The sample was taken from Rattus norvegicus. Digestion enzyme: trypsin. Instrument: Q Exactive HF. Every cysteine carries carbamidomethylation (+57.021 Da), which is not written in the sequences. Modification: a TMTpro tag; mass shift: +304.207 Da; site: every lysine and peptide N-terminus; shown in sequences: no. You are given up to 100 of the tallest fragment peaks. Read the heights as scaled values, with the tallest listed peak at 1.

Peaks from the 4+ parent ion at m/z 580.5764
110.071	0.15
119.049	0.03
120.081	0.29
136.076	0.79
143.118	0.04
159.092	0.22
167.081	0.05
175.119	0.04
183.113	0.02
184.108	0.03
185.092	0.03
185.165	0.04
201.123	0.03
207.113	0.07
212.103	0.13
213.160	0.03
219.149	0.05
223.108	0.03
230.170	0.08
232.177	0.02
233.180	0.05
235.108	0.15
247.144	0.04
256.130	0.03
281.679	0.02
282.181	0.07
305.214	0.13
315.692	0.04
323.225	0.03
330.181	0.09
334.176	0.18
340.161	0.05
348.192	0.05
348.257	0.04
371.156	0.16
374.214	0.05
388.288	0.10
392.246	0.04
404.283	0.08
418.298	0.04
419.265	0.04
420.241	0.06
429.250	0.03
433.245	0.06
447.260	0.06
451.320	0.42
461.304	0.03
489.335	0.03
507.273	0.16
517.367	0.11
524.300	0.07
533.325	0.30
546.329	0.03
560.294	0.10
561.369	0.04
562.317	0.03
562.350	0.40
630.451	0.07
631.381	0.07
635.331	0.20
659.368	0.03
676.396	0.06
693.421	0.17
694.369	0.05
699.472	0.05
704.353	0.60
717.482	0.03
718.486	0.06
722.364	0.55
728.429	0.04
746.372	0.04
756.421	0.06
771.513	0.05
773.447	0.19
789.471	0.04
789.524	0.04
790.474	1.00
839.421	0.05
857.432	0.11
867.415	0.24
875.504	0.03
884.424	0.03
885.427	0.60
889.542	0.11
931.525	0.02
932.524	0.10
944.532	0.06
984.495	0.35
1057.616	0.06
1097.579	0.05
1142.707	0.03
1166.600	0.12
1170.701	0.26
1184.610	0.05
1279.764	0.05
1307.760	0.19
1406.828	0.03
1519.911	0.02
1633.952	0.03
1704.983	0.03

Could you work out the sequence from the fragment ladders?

The neutral mass is 2318.276 Da for the 4+ precursor at m/z 580.5764.

Reading the y ions from the C-terminus, with water plus a proton (19.018) as the start:
y1 451.320: +432.302 = K(+304.21)
y3 693.421: +242.101 = possibly N + Q
y4 790.474: +97.053 = P
y5 889.542: +99.068 = V
Delta mass, final y ion to intact peptide (MH+): 1429.74 = a stretch of undetermined residues

Series: b; read from: N-terminus; start: a proton (1.007):
b1 392.246: +391.239 = S with the terminal +304.21
b2 507.273: +115.027 = D
b3 635.331: +128.058 = Q
b4 722.364: +87.033 = S
b5 885.427: +163.063 = Y
b6 984.495: +99.068 = V
b7 1097.579: +113.084 = L/I
b8 1184.610: +87.031 = S

Across the two ladders, b 1184.610 to the complement of y 889.542: 246.14 = possibly F + V

Result: SDQSYVLS[gap 246.14]VP[gap 242.101]K, incomplete where a mass is shown. Any L could be I.

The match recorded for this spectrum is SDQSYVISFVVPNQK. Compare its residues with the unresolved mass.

The gap of 246.14 is FV, calculated 246.137.
The gap of 242.101 is NQ, calculated 242.102.
Its calculated mass is 2318.277 Da, and the precursor gives 2318.276.

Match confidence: 99%
Peaks accounted for: 120.08 imm F; 136.08 imm Y; 183.11 IS-H2O internal; 184.11 PN-CO internal; 185.17 VI-CO internal; 201.12 IS internal; 207.11 SF-CO internal; 212.10 PN internal; 213.16 VI internal; 219.15 FV-CO internal; 235.11 SF internal; 247.14 FV internal; 281.68 y(2)-NH3(2+); 305.21 whole tag; 330.18 ISF-H2O internal; 334.18 SFV internal; 340.16 PNQ internal; 348.19 ISF internal; 392.25 b(1); 433.25 SFVV internal; 447.26 VISF internal; 451.32 y(1); 507.27 b(2); 561.37 y(2)-H2O; 562.35 y(2)-NH3; 635.33 b(3); 676.40 y(3)-NH3; 693.42 y(3); 694.37 a(4); 704.35 b(4)-H2O; 722.36 b(4); 773.45 y(4)-NH3; 790.47 y(4); 857.43 a(5); 867.42 b(5)-H2O; 885.43 b(5); 889.54 y(5); 984.50 b(6); 1097.58 b(7); 1166.60 b(8)-H2O; 1184.61 b(8)